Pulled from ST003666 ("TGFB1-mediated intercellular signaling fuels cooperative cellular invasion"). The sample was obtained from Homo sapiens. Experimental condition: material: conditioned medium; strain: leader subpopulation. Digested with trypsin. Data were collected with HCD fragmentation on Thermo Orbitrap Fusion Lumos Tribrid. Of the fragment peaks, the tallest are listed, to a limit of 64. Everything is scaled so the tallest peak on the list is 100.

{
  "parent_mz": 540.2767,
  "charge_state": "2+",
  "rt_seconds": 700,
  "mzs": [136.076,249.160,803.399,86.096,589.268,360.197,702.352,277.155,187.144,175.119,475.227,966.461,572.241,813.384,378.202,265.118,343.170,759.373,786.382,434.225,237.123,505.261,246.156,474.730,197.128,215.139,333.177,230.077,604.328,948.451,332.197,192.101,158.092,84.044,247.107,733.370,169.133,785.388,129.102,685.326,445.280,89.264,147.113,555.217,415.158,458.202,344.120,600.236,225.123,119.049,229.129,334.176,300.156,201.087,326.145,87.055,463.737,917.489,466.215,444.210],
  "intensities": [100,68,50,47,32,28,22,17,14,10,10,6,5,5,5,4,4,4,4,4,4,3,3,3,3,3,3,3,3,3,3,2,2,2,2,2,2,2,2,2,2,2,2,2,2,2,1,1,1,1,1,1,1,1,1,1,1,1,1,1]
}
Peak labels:
175.12 → y1 +R
246.16 → y2 +A
360.20 → y3 +N
475.23 → y4 +D
589.27 → y5 +N
702.35 → y6 +L
803.40 → y7 +T
966.46 → y8 +Y
277.16 → b2 +LY
378.20 → b3 +T
158.09 → y1-NH3
229.13 → y2-NH3
343.17 → y3-NH3
458.20 → y4-NH3
572.24 → y5-NH3
685.33 → y6-NH3
785.39 → y7-H2O
948.45 → y8-H2O
474.73 → y8-H2O^2+
249.16 → a2
187.14 → int TL-CO
197.13 → int TL-H2O
215.14 → int TL
230.08 → int ND
237.12 → int YT-CO
247.11 → int YT-H2O
265.12 → int YT
344.12 → int NDN
415.16 → int NDNA
444.21 → int TLND
86.10 → Imm-L/I
87.06 → Imm-N
136.08 → Imm-Y
Ranked matches:
#1 LYTLNDNAR, confident
Mods: none
Molecular formula: C46H74N14O16
Calculated monoisotopic mass: 1078.5407 Da
Error: -1.7 ppm
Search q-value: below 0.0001
Source protein: Fibronectin (FN1, P02751)
Precursor neutral mass: 1078.539 Da
Specificity: one end was not made by the enzyme
Order not fixed by the main ion series: none